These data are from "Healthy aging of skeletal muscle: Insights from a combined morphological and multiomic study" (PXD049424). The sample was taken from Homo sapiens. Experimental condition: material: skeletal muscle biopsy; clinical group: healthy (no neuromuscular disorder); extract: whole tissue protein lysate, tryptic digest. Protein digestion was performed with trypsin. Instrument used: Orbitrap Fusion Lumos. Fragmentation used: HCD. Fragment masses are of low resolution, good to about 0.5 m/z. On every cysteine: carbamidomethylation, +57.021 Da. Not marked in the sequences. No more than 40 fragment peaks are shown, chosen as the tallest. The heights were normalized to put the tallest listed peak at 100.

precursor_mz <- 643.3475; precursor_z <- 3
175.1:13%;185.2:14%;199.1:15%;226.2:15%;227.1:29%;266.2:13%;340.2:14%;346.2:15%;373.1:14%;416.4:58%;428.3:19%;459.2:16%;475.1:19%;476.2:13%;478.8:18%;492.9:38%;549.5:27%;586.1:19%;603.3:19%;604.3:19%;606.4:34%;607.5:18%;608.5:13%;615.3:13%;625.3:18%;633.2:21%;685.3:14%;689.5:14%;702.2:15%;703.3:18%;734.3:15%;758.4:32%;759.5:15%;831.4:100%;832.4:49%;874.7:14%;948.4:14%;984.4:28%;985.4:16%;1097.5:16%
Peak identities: 831.4 is y7; 416.4 is y7^2; 832.4 is y7 iso1; 492.9 is b8^2; 606.4 is y5; 758.4 is b6; 984.4 is b8; 549.5 is b9^2; 586.1 is y10^2; 428.3 is b7^2; 625.3 is b5-H2O; 607.5 is y5 iso1; 459.2 is y4; 985.4 is b8 iso1; 1097.5 is b9; 346.2 is y3; 759.5 is b6 iso1; 734.3 is y6; 615.3 is a5; 266.2 is b2
Match: HKYTIDPELPQFIQAK, 0.99
Molecular formula: C90H138N22O25
Theoretical neutral mass: 1927.0203 Da
Explained intensity: 63%
Backbone bonds with an ion: 9 of 15
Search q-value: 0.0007
Source protein: Nebulin (NEB, P20929)
Taxon: Homo sapiens
Order not shown by the fragments: H1-K2, Y3-D6, Q14-K16